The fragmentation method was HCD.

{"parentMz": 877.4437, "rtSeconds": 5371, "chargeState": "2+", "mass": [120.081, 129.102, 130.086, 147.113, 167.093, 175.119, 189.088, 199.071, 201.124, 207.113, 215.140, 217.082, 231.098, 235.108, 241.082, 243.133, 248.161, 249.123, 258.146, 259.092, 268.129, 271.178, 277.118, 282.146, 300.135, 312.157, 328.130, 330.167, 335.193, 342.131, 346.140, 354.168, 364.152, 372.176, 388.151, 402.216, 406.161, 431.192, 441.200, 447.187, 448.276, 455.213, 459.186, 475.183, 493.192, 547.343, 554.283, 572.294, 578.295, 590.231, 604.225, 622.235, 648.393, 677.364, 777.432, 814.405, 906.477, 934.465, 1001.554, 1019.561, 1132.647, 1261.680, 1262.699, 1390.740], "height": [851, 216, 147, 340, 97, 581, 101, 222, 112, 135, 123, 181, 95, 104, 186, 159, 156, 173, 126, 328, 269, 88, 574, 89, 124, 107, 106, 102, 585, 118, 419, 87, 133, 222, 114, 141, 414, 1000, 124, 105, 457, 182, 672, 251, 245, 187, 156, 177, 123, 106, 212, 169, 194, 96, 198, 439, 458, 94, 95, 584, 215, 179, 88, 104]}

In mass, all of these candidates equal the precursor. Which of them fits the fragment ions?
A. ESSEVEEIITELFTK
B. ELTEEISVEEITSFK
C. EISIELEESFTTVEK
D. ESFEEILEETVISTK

D. b and y ions with a match: 3 for A, 2 for B, 5 for C and 16 for D.

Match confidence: secure
Fragment annotation: F immonium (120.08) | y1-H2O (129.10) | y1-NH3 (130.09) | y1 (147.11) | a2 (189.09) | b2-H2O (199.07) | internal-TV (201.12) | internal-SF-CO (207.11) | internal-EI-CO (215.14) | b2 (217.08) | internal-ET (231.10) | internal-SF (235.11) | internal-EE-H2O (241.08) | internal-EI (243.13) | y2 (248.16) | internal-FE-CO (249.12) | internal-EE (259.09) | internal-FE (277.12) | internal-ETV-H2O (312.16) | internal-ETV (330.17) | y3 (335.19) | b3-H2O (346.14) | internal-EEI-H2O (354.17) | b3 (364.15) | internal-EEI (372.18) | internal-FEE-H2O (388.15) | internal-FEE (406.16) | y4 (448.28) | b4-H2O (475.18) | b4 (493.19) | y5 (547.34) | b5-H2O (604.23) | b5 (622.24) | y6 (648.39) | y7 (777.43) | y8 (906.48) | y9-H2O (1001.55) | y9 (1019.56) | y10 (1132.65) | y11 (1261.68) | y12 (1390.74)